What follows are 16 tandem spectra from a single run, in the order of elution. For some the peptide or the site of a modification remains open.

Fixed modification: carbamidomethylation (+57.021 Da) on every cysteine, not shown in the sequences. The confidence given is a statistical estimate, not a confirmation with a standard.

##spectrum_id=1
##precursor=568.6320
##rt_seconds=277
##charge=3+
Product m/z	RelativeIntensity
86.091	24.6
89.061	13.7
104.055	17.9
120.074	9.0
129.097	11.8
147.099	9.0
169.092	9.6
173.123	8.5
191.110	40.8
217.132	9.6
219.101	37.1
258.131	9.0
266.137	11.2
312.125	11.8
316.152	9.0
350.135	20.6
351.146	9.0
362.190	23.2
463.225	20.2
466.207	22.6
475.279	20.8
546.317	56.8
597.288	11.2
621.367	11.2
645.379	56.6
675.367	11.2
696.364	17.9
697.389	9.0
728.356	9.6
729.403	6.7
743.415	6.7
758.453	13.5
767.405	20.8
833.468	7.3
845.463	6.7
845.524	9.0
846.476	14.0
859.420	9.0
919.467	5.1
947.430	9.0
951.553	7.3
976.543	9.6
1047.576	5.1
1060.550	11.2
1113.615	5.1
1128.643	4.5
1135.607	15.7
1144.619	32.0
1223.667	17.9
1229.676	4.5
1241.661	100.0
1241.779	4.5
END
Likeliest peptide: AFMLPPAMSLVALSQK (0.90)
Assigned peaks:
475.279: y4
546.317: y5
645.379: y6
845.524: y8
976.543: y9
1047.576: y10
1144.619: y11
1241.661: y12
743.415: y14++
463.225: b4
859.420: b8
1223.667: y12-H2O
104.055: imm M

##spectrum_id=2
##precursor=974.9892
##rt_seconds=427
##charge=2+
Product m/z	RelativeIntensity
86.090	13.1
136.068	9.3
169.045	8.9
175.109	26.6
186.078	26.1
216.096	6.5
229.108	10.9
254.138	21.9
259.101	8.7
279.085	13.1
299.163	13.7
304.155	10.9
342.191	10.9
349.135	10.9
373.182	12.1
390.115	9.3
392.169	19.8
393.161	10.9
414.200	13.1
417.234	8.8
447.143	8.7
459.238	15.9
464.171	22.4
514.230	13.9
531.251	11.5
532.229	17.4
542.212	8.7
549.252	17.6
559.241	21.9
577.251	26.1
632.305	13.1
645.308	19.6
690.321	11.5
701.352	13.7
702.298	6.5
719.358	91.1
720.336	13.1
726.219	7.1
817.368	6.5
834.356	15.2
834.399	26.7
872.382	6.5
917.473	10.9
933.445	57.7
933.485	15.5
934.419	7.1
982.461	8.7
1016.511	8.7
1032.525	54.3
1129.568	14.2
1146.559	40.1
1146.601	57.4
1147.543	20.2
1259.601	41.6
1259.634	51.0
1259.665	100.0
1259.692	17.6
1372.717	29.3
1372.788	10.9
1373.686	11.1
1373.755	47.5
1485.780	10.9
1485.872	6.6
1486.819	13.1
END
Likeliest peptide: GQYDLILNVVDSTNLER (0.90)
Assigned peaks:
304.155: y2
417.234: y3
719.358: y6
834.399: y7
933.445: y8
1032.525: y9
1146.559: y10
1259.665: y11
1372.717: y12
1485.780: y13
464.171: b4
577.251: b5
917.473: b8
1016.511: b9
701.352: y6-H2O
817.368: y7-NH3
1129.568: y10-NH3
447.143: b4-NH3
559.241: b5-H2O

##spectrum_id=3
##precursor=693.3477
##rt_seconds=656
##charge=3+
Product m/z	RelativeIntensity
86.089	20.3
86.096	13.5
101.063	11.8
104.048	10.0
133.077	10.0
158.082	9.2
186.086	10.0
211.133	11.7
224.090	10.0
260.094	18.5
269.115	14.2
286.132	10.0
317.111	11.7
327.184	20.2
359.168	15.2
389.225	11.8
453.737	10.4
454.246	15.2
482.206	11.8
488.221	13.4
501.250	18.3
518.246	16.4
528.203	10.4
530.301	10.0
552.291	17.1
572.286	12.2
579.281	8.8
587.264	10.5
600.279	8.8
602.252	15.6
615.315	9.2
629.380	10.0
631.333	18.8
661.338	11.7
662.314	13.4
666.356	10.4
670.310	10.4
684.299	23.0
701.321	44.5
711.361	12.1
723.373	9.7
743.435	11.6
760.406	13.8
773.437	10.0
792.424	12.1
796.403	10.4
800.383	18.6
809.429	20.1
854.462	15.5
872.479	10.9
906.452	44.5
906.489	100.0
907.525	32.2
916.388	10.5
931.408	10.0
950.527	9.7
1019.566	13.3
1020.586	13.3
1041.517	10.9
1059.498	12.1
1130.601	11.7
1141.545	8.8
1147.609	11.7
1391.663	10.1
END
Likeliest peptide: NAMDLGVVMQLPGSIYLEK (0.90)
Assigned peaks:
552.291: y4
809.429: y7
906.489: y8
453.737: y8++
1019.566: y9
1147.609: y10
186.086: b2
602.252: b6
701.321: b7
800.383: b8
1059.498: b10
1130.601: y10-NH3
631.333: y11-NH3++
872.479: y16-H2O++
528.203: b5-NH3
684.299: b7-NH3
359.168: internal VMQ
86.096: imm L/I

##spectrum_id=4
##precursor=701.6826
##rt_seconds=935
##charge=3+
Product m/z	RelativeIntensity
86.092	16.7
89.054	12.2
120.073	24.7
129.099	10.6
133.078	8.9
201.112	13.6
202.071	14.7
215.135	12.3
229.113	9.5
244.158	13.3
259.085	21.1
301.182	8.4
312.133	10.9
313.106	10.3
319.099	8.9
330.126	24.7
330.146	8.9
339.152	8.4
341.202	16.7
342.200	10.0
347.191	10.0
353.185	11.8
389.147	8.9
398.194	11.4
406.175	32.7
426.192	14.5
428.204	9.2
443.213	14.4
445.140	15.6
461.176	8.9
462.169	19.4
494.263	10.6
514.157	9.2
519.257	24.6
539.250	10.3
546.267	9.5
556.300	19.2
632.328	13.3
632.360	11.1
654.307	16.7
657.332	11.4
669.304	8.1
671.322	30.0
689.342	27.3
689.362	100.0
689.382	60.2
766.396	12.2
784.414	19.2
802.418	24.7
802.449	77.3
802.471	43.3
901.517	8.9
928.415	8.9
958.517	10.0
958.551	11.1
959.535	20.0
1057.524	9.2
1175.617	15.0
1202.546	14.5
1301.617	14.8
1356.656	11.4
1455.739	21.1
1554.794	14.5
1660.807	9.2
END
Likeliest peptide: NSGAILDIGSGCGVLGLLCAR (0.90)
Assigned peaks:
632.360: y5
689.382: y6
802.471: y7
901.517: y8
958.551: y9
1175.617: y11
330.146: b4
556.300: b6
784.414: b8
1202.546: b13
1301.617: b14
312.133: b4-H2O
426.192: b5-NH3
654.307: b7-NH3
766.396: b8-H2O

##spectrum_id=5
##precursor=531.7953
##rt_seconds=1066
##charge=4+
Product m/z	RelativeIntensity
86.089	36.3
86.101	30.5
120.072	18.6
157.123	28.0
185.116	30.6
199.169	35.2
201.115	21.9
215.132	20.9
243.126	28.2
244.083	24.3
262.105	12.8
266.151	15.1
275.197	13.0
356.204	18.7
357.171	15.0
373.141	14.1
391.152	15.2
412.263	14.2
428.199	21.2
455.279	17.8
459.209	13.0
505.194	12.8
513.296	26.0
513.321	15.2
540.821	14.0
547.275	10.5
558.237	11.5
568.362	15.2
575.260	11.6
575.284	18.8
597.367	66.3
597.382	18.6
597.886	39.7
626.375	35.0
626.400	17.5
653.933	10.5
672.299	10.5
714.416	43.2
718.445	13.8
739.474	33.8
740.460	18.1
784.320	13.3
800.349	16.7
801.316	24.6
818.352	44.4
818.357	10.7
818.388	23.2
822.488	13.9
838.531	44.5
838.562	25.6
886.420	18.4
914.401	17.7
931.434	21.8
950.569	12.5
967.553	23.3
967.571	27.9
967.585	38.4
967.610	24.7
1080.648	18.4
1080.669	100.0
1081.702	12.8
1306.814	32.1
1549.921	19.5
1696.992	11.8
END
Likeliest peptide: ALENFNELLIEVILTHKK (0.99)
Assigned peaks:
412.263: y3
513.321: y4
626.400: y5
739.474: y6
838.562: y7
967.585: y8
1080.669: y9
597.382: y10++
653.933: y11++
718.445: y12++
1549.921: y13
1696.992: y14
575.284: b5
818.357: b7
931.434: b8
950.569: y8-NH3
672.299: b6-NH3
800.349: b7-H2O

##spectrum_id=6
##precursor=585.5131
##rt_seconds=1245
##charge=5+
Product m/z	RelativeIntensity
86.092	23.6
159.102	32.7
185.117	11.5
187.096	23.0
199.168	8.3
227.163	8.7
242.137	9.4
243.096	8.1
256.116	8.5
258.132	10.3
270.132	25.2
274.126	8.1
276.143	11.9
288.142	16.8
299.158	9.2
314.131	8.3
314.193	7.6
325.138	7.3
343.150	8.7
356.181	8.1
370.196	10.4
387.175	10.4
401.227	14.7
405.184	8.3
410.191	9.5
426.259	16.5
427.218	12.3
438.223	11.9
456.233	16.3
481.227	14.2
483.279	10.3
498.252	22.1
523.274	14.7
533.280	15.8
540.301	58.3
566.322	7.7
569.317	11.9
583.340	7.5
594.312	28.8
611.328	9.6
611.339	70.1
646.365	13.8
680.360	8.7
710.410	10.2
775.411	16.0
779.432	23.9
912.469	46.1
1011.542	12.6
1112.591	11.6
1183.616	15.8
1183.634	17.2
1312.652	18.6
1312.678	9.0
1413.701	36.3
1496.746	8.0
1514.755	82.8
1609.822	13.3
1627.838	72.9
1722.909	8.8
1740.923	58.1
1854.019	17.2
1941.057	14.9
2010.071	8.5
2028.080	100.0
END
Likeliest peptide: IALQNAVSVSSLLLTTEATVHEIKEEK (0.99)
Assigned peaks:
533.280: y4
646.365: y5
775.411: y6
912.469: y7
1011.542: y8
1112.591: y9
1183.634: y10
1312.678: y11
438.223: y11+++
1413.701: y12
1514.755: y13
1627.838: y14
1740.923: y15
1854.019: y16
1941.057: y17
2028.080: y18
426.259: b4
540.301: b5
611.339: b6
710.410: b7
1496.746: y13-H2O
1609.822: y14-H2O
1722.909: y15-H2O
2010.071: y18-H2O
523.274: b5-NH3
594.312: b6-NH3
779.432: b8-H2O

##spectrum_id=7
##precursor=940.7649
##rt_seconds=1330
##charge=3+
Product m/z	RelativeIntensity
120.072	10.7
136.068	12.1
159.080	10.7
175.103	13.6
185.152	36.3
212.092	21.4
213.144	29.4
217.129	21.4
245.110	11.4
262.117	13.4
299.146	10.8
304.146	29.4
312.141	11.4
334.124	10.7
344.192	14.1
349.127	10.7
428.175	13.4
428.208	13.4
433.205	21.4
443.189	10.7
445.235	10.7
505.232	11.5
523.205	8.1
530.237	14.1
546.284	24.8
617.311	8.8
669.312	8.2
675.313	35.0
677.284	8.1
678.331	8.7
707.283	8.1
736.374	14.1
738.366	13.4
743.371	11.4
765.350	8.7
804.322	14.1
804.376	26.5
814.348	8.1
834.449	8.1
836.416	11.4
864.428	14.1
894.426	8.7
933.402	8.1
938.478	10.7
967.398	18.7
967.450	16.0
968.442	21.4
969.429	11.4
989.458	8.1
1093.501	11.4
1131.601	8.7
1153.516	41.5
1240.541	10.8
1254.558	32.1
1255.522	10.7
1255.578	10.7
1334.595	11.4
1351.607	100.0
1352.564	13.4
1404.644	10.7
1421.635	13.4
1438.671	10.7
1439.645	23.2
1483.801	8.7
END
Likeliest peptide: LVMLESYTPNFSSPTWYEELEER (0.90)
Assigned peaks:
433.205: y3
546.284: y4
804.376: y6
967.450: y7
1153.516: y8
1254.558: y9
1351.607: y10
1438.671: y11
836.416: b7
1334.595: y10-NH3
1421.635: y11-NH3
933.402: y15-H2O++

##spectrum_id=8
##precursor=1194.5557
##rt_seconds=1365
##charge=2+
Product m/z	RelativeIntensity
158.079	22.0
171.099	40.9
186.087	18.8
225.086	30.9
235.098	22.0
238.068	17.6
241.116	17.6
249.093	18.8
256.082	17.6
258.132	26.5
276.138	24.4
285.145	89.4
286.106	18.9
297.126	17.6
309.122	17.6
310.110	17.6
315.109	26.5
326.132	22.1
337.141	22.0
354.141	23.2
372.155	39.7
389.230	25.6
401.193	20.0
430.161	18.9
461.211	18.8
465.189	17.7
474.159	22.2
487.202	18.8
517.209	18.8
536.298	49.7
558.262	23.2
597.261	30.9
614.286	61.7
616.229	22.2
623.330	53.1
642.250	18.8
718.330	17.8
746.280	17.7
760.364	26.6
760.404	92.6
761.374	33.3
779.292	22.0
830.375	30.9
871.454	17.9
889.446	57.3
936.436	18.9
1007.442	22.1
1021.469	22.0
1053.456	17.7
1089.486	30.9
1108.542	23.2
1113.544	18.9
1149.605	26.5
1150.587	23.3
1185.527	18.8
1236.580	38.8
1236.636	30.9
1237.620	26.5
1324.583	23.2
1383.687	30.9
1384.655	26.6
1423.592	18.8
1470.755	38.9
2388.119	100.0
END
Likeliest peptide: AVNASDGMTASFSFLEHSFLEK (0.90)
Assigned peaks:
536.298: y4
623.330: y5
760.404: y6
889.446: y7
1149.605: y9
1236.636: y10
1383.687: y11
1470.755: y12
558.262: b6
871.454: y7-H2O
597.261: b7-H2O
354.141: internal EHS

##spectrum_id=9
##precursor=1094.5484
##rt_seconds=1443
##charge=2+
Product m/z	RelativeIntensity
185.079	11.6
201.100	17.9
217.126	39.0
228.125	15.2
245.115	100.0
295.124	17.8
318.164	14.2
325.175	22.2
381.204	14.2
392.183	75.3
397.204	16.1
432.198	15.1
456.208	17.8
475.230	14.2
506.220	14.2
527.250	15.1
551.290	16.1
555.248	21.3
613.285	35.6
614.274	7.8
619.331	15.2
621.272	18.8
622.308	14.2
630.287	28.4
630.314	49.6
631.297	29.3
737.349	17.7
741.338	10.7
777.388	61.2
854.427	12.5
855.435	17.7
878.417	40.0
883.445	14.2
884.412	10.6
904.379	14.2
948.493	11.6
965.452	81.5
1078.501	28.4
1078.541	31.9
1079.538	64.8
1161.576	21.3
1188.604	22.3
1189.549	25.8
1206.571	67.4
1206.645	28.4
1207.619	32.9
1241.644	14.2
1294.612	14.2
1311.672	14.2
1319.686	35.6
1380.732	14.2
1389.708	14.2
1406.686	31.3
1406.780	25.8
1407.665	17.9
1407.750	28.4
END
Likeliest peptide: NLPFFYSLQLSTFPTQER (0.90)
Assigned peaks:
630.314: y5
777.388: y6
878.417: y7
965.452: y8
1078.541: y9
1319.686: y11
619.331: b5
613.285: y5-NH3
1188.604: y10-H2O
1389.708: y12-NH3
456.208: internal PTQE

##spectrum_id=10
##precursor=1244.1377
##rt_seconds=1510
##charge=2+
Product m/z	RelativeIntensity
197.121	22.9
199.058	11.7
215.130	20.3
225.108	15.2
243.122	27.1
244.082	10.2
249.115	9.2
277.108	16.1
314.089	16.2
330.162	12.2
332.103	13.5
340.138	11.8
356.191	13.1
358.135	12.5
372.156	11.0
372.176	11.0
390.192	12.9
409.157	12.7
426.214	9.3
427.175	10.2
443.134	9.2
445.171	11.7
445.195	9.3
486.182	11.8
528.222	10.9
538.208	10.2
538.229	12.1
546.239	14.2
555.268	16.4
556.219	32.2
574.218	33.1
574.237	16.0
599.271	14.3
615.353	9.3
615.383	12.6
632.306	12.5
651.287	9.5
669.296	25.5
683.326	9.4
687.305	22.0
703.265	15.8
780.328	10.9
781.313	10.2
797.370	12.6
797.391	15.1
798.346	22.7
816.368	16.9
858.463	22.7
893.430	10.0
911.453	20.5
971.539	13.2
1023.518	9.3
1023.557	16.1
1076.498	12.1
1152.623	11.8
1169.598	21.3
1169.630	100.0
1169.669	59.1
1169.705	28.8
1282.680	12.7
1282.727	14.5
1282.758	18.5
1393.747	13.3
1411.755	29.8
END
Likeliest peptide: EIDSEIELFEIPTINENQIIK (0.90)
Assigned peaks:
615.383: y5
858.463: y7
971.539: y8
1169.669: y10
1282.727: y11
1411.755: y12
445.195: b4
574.237: b5
816.368: b7
1076.498: b9
1152.623: y10-NH3
1393.747: y12-H2O
427.175: b4-H2O
556.219: b5-H2O
669.296: b6-H2O
798.346: b7-H2O
911.453: b8-H2O
330.162: a3
546.239: a5
356.191: internal NQI
358.135: internal NEN
372.176: internal EIE

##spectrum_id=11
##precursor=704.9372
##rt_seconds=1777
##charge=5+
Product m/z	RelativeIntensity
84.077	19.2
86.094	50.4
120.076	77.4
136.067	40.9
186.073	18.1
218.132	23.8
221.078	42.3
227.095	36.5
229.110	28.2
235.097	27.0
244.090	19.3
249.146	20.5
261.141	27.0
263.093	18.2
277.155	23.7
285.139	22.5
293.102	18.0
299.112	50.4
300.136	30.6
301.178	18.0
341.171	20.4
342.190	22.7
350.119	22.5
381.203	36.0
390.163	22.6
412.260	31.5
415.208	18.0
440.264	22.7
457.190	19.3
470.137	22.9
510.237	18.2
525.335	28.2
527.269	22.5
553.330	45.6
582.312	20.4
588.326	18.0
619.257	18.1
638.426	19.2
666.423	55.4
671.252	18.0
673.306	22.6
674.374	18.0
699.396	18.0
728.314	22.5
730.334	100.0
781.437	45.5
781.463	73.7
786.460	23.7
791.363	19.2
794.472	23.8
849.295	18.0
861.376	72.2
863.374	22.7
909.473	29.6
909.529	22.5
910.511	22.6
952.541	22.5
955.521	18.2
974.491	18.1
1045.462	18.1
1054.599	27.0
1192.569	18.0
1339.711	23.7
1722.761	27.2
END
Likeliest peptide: RPSVLLDAGANTDCKPEYLIDFALMGYEYAK (0.90)
Assigned peaks:
673.306: y5
730.334: y6
861.376: y7
1192.569: y10
440.264: b4
666.423: b6
781.463: b7
909.529: b9
244.090: internal DAG
390.163: internal PEY
86.094: imm L/I

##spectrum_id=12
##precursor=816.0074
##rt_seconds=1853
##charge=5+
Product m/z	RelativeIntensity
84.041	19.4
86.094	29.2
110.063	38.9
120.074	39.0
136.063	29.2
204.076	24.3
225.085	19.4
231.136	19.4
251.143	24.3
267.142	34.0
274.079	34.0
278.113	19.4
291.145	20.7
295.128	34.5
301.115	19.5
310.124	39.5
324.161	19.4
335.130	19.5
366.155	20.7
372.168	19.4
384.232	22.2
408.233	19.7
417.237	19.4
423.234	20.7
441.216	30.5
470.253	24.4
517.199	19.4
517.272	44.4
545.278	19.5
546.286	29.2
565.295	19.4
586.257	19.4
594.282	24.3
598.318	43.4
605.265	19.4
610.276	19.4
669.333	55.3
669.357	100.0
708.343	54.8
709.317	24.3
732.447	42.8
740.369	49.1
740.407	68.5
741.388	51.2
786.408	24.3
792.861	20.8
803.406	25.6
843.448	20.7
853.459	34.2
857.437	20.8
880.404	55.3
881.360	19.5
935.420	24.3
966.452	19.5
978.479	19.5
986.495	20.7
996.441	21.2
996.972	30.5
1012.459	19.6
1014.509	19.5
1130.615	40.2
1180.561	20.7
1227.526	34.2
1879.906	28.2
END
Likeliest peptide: FFLHYGDMTDSSNLIHLIATTKPTEIYNLAAQSHVK (0.60)
Assigned peaks:
669.357: y6
740.407: y7
1130.615: y10
408.233: b3
545.278: b4
708.343: b5
880.404: b7
1227.526: b10
605.265: b10-H2O++
1180.561: b21-H2O++
86.094: imm L/I

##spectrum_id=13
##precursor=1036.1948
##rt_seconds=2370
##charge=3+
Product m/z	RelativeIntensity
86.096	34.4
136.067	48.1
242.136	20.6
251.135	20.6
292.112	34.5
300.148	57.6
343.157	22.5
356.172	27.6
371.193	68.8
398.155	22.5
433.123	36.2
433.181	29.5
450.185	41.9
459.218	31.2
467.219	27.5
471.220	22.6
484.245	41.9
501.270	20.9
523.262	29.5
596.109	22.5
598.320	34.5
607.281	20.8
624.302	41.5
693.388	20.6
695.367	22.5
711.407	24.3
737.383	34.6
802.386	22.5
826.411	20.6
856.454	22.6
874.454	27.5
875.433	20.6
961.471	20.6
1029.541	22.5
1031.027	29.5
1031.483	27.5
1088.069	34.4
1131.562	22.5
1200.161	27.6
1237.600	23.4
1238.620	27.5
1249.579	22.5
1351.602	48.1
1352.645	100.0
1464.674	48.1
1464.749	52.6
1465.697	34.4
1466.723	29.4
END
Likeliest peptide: TDIAGAYQIINQQLLLNEFSHLTYANR (0.90)
Assigned peaks:
523.262: y4
624.302: y5
737.383: y6
874.454: y7
961.471: y8
1237.600: y10
1464.749: y12
1031.027: y17++
1466.723: b26++
607.281: y5-NH3
856.454: y7-H2O
802.386: b8-H2O
1029.541: b10-NH3
86.096: imm L/I

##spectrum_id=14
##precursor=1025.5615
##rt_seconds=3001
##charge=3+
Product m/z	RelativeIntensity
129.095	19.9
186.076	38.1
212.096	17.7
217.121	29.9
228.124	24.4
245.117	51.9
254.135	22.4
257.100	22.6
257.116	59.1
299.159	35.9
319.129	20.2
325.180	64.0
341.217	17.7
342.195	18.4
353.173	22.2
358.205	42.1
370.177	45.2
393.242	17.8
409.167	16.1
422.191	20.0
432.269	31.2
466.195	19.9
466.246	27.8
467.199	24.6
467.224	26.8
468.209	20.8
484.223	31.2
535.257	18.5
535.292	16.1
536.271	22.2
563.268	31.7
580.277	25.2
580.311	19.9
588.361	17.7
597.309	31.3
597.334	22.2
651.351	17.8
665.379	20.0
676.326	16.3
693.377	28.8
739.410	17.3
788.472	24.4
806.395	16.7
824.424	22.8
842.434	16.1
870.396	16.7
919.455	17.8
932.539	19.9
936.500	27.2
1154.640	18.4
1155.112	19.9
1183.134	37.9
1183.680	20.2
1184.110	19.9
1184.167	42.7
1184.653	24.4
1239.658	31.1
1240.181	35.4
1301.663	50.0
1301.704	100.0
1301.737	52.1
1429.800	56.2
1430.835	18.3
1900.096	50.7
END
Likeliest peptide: ANALNLIGFNFPFIIKPSNAGSSLGVSVVK (0.90)
Assigned peaks:
588.361: y6
788.472: y8
932.539: y10
1301.704: y14
651.351: y14++
1429.800: y15
1900.096: y19
1154.640: y22++
1183.134: y23++
597.334: b6
466.246: b5-H2O
467.224: b5-NH3
580.311: b6-NH3
341.217: internal LNL

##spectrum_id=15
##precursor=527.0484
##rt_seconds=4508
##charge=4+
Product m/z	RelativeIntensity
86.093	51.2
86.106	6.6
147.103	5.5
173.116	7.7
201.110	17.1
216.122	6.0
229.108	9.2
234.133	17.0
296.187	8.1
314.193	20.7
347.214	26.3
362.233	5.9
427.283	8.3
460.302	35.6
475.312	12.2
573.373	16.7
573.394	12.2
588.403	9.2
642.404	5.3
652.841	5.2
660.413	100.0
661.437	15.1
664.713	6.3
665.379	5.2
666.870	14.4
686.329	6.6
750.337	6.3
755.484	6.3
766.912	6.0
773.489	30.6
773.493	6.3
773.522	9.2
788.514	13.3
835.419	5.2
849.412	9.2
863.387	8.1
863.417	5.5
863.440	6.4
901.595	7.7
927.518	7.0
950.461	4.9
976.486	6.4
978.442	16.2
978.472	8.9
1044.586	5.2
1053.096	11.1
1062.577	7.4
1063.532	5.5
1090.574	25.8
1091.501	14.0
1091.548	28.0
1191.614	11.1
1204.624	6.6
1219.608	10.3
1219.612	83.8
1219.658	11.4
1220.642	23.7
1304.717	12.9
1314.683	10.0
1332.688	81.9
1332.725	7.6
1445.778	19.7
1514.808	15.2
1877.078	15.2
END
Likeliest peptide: KLDLTRAEYEILSLLISK (0.90)
Assigned peaks:
460.302: y4
573.394: y5
660.413: y6
773.522: y7
927.518: b8
1090.574: b9
1219.612: b10
1332.725: b11
666.870: b11++
1445.778: b12
766.912: b13++
642.404: y6-H2O
755.484: y7-H2O
1314.683: b11-H2O
1514.808: b13-H2O
1304.717: a11
86.093: imm L/I

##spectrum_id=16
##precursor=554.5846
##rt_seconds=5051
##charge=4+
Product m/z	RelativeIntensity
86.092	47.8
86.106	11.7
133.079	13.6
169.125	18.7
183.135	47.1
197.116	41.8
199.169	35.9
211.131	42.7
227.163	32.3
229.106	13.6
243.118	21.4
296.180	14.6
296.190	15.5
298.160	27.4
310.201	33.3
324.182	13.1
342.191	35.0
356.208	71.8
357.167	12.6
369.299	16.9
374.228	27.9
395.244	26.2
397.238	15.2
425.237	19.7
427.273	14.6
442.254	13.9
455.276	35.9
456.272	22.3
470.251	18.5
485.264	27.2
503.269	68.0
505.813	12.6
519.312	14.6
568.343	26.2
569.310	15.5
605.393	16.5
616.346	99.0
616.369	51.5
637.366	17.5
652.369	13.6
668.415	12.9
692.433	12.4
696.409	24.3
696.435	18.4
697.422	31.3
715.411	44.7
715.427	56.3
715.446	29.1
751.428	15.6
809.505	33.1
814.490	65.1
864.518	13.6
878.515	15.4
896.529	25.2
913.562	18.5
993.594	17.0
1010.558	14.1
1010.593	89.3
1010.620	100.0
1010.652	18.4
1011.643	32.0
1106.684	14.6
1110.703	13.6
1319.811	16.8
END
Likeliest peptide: IIEVLQISPIVPVVVIENIK (0.99)
Assigned peaks:
503.269: y4
616.369: y5
715.427: y6
814.490: y7
913.562: y8
1010.620: y9
505.813: y9++
1319.811: y12
356.208: b3
455.276: b4
696.435: b6
809.505: b7
896.529: b8
993.594: b9
1106.684: b10
485.264: y4-H2O
697.422: y6-H2O
878.515: b8-H2O
397.238: internal SPIV
605.393: internal PIVPVV

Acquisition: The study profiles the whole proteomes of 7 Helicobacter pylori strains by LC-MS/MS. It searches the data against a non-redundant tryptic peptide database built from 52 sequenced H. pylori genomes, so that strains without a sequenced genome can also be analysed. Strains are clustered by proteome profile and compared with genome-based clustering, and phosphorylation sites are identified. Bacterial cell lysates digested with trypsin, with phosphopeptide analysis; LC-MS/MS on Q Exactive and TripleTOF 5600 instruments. Experimental condition: organism: Helicobacter pylori. The enzyme used for digestion was trypsin.